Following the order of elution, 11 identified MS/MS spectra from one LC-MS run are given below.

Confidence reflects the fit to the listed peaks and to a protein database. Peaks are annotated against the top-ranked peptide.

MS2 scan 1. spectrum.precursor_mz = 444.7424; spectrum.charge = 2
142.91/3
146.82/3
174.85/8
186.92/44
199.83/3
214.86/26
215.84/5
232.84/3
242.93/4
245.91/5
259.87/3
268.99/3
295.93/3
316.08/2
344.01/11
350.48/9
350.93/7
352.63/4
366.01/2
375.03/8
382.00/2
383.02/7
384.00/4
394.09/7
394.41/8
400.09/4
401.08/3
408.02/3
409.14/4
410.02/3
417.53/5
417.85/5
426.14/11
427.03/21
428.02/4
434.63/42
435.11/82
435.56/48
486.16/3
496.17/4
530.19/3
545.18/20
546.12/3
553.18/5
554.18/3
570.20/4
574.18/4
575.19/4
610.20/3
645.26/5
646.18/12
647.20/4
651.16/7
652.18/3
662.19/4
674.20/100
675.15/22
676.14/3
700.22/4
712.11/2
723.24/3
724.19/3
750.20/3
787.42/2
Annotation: y1 at 174.85, y2 at 245.91, y3 at 375.03, y5 at 545.18, y6 at 674.20, b2 at 214.86, b3 at 344.01, b4 at 401.08, b4-H2O at 383.02, b5-H2O at 496.17, a2 at 186.92, a3 at 316.08, a5 at 486.16, prec-H2O^2 at 435.56, y5 isotope at 546.12, y6 isotope at 675.15
Peptide: TIEGLEAR (confidence 95%)

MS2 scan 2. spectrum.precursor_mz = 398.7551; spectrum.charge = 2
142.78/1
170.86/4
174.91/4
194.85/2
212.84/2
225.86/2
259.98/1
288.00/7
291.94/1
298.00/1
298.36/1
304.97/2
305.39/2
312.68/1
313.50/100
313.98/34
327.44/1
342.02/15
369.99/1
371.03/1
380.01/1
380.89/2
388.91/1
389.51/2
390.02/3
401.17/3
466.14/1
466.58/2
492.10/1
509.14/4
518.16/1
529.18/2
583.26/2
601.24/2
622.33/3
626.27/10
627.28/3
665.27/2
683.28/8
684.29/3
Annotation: y1 at 174.91, y2 at 288.00, y3 at 401.17, y4 at 529.18, y5 at 626.27, y5^2 at 313.50, y6 at 683.28, y6^2 at 342.02, b2 at 170.86, b5 at 509.14, b6 at 622.33, y6-H2O at 665.27, prec-H2O^2 at 389.51, y5 isotope at 627.28, y6 isotope at 684.29
Peptide: LGPQIIR (confidence 99%)

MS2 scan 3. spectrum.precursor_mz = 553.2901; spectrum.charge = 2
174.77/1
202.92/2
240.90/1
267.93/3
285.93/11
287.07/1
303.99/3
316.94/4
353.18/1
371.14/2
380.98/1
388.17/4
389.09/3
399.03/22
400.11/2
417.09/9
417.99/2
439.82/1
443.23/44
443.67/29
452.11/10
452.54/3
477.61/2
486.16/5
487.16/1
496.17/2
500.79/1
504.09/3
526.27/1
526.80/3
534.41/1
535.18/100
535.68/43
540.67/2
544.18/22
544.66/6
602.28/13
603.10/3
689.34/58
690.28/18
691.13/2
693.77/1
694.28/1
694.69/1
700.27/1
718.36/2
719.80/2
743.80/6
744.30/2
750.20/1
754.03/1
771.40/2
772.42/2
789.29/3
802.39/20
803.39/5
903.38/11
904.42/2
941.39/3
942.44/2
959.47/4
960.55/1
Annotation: y4 at 388.17, y6 at 602.28, y7 at 689.34, y8 at 802.39, y9 at 903.38, y9^2 at 452.11, b2 at 202.92, b3 at 303.99, b4 at 417.09, b5 at 504.09, b7 at 718.36, b8 at 789.29, b10 at 959.47, y9-H2O^2 at 443.23, b3-H2O at 285.93, b4-H2O at 399.03, b5-H2O at 486.16, b8-H2O at 771.40, b10-H2O at 941.39, prec-H2O^2 at 544.18, b4 isotope at 417.99, b5-H2O isotope at 487.16, y6 isotope at 603.10, y7 isotope at 690.28, y8 isotope at 803.39, y9 isotope at 904.42, b10-H2O isotope at 942.44, b10 isotope at 960.55
Peptide: DSTISDVAGLK (confidence 99%)

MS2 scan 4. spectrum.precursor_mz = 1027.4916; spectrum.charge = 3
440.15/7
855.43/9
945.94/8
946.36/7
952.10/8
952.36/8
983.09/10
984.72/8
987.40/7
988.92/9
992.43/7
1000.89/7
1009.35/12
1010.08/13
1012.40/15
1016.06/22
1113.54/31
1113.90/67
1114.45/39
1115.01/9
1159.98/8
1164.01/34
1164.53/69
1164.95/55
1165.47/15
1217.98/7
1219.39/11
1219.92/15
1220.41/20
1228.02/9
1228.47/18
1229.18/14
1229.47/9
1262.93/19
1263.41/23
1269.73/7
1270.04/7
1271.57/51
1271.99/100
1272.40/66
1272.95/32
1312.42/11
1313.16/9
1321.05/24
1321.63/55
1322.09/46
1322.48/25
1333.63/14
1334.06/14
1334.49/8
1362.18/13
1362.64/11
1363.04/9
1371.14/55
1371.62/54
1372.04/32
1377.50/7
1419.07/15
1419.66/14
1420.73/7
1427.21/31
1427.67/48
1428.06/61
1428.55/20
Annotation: y22^2 at 1113.90, y23^2 at 1164.01, y24^2 at 1228.47, y25^2 at 1271.99, y26^2 at 1321.05, y28^2 at 1427.21, y28^3 at 952.10, b4 at 440.15, b8 at 855.43, b9 at 952.36, b25^2 at 1270.04, b26^2 at 1313.16, b18-H2O^2 or y28-H2O^3 at 945.94
Peptide: VQIVVSQTPFYGESGGQMGDTGVISSDHGK (confidence 90%)

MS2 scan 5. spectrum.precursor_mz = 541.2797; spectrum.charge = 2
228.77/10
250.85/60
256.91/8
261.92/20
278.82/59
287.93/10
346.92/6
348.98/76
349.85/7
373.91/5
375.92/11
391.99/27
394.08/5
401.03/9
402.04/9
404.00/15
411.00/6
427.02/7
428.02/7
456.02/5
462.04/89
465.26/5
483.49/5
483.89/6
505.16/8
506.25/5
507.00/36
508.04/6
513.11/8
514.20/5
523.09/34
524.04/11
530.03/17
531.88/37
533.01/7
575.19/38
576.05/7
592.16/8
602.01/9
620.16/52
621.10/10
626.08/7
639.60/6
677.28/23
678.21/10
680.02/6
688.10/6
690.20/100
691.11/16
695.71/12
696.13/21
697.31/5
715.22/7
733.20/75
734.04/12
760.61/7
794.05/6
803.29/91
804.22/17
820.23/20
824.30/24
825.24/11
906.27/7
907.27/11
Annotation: y2 at 261.92, y3 at 348.98, y4 at 462.04, y5 at 575.19, y5^2 at 287.93, y6 at 690.20, y7 at 803.29, y7^2 at 402.04, b2 at 278.82, b3 at 391.99, b4 at 507.00, b5 at 620.16, b6 at 733.20, b7 at 820.23, b8 at 907.27, b3-H2O at 373.91, b5-H2O at 602.01, b6-H2O at 715.22, a2 at 250.85, a5 at 592.16, prec-H2O^2 at 531.88, b4 isotope at 508.04, y5 isotope at 576.05, b5 isotope at 621.10, y6 isotope at 691.11, b6 isotope at 734.04, y7 isotope at 804.22
Peptide: DYLDILSSR (confidence 99%)

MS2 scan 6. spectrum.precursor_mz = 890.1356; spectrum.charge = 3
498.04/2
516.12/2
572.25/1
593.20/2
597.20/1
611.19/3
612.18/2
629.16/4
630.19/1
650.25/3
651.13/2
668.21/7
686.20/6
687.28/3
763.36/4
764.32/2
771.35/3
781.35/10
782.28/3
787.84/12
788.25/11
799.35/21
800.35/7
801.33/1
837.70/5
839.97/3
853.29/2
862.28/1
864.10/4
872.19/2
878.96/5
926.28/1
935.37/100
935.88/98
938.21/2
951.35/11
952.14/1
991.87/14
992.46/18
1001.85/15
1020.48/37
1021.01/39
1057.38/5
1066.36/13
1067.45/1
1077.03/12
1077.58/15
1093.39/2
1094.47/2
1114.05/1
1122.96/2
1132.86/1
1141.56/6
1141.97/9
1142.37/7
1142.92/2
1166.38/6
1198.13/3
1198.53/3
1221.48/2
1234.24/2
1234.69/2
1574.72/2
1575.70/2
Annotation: y15 at 1574.72, y15^2 at 787.84, y16^2 at 837.70, y18^2 at 935.37, y19^2 at 992.46, y20^2 at 1021.01, y21^2 at 1077.03, y22^2 at 1141.97, y23^2 at 1198.13, b6 at 629.16, b11 at 1094.47, b8-H2O at 781.35, b8 or y23^3 at 799.35, b6 isotope at 630.19, b8-H2O isotope at 782.28, y15 isotope at 1575.70
Peptide: TTALELGIPVVPGSDGEVKTEEDALK (confidence 90%)

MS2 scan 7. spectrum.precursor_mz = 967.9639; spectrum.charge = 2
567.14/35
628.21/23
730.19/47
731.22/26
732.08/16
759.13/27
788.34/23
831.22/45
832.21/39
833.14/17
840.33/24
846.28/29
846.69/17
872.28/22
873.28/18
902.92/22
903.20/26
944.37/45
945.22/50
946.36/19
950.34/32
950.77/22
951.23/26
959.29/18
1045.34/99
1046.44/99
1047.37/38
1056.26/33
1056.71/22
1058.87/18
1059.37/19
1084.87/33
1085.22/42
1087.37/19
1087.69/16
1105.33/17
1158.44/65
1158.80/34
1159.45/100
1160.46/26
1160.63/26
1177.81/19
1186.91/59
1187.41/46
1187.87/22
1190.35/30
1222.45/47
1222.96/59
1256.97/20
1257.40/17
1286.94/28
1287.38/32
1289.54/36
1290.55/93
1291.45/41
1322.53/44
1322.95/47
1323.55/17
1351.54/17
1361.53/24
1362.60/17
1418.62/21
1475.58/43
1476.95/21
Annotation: y5 at 567.14, y6 at 730.19, y7 at 831.22, y8 at 944.37, y9 at 1045.34, y10 at 1158.44, y11 at 1289.54, b7-H2O at 628.21, b8-H2O at 759.13, b9-H2O at 872.28, b12-H2O at 1187.41, y6 isotope at 731.22
Peptide: LMTDGGAMLTLTYYGAEK (confidence 90%)

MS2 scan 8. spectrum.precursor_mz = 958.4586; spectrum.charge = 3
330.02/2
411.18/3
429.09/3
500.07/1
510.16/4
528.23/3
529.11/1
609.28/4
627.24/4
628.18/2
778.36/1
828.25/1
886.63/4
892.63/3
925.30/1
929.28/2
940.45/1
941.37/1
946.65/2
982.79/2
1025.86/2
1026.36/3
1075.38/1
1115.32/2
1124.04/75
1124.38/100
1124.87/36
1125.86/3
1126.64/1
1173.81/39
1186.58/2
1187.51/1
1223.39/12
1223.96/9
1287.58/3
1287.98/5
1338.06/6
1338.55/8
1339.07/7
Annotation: y9 at 1186.58, y18^2 at 1124.38, y19^2 at 1173.81, y20^2 at 1223.39, y21^2 at 1287.98, y22^2 at 1338.55, b4 at 429.09, b5 at 528.23, b6 at 627.24, b4-H2O at 411.18, b5-H2O at 510.16, b6-H2O at 609.28, b5 isotope at 529.11, b6 isotope at 628.18, y9 isotope at 1187.51
Peptide: VVTEVVPVSDFWEAEPEHQDYLER (confidence 90%)

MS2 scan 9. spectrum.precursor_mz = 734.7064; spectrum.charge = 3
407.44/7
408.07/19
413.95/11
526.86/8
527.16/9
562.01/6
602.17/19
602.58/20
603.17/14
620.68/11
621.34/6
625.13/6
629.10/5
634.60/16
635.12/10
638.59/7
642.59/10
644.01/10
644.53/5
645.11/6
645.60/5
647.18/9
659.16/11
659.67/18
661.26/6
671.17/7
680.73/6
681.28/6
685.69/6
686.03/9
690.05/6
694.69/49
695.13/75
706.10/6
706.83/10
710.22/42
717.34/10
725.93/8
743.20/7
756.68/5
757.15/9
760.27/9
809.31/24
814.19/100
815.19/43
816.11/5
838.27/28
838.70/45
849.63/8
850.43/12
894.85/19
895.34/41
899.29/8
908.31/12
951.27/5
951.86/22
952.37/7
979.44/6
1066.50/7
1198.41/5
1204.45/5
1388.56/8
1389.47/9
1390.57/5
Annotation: y5 at 602.17, y6 at 717.34, y7 at 814.19, y12^2 at 706.83, y13^2 at 757.15, y14^2 at 838.70, y15^2 at 895.34, y16^2 at 951.86, y16^3 at 634.60, b4 at 413.95, b5 at 527.16, b6 at 690.05, b10 at 1204.45, b10^2 at 602.58, b11^2 at 659.67, b12 at 1388.56, b12^2 at 695.13, b13^2 at 743.20, b15^2 at 849.63, b12-H2O^2 at 685.69, y7 isotope at 815.19
Peptide: DGQLLYTYLHLAPDPEQTK (confidence 99%)

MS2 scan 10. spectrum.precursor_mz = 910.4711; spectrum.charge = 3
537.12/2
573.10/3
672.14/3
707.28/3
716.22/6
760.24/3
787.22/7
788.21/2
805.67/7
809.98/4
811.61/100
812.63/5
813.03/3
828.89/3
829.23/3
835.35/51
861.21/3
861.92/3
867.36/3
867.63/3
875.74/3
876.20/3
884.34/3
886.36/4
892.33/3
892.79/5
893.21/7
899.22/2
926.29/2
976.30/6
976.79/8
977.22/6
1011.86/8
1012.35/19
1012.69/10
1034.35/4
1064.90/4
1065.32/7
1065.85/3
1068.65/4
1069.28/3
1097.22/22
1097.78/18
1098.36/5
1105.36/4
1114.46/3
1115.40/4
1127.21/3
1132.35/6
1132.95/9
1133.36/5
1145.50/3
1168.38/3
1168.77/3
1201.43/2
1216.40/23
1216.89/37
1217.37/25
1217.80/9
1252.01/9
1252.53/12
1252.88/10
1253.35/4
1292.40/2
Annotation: y11 at 1115.40, y20^2 at 1012.35, y21^2 at 1068.65, y22^2 at 1097.22, y23^2 at 1132.95, y25^2 at 1216.89, y25^3 at 811.61, y26^2 at 1252.53, y26^3 at 835.35
Peptide: LLAPAAGLATESTAIFSGSTGMHDLAAR (confidence 90%)

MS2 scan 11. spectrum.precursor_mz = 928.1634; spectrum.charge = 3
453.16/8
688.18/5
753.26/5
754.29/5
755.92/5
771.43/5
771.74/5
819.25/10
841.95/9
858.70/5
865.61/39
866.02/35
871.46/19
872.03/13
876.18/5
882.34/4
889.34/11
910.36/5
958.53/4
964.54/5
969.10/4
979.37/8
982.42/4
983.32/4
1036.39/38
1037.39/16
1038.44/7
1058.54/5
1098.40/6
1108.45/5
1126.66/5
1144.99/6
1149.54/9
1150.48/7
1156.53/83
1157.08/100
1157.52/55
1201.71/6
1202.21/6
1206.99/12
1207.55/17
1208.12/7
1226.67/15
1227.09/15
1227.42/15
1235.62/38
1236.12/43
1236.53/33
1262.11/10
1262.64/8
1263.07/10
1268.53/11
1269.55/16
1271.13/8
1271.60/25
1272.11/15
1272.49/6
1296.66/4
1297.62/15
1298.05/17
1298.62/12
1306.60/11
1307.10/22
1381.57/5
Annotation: y11 at 1268.53, y14^2 at 755.92, y21^2 at 1157.08, y22^2 at 1207.55, y23^2 at 1236.12, y24^2 at 1271.60, y25^2 at 1307.10, b25^2 at 1269.55, y23-H2O^2 at 1226.67, b6-H2O at 453.16, y16^2 or y25^3 at 871.46
Peptide: VAAAGTPVEFVMVGQGPLKEEIEALAR (confidence 90%)

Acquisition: Organism(s): Rhizobium cf. leguminosarum. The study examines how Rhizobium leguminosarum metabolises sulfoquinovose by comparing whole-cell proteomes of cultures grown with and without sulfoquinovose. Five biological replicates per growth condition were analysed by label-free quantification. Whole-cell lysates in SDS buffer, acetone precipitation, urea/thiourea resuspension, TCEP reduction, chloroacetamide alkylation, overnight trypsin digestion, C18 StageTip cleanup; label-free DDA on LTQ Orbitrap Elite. Digestion enzyme: trypsin. Instrument used: LTQ Orbitrap Elite. Fragmentation used: CID. MS2 resolution: low (0.5 m/z tolerance).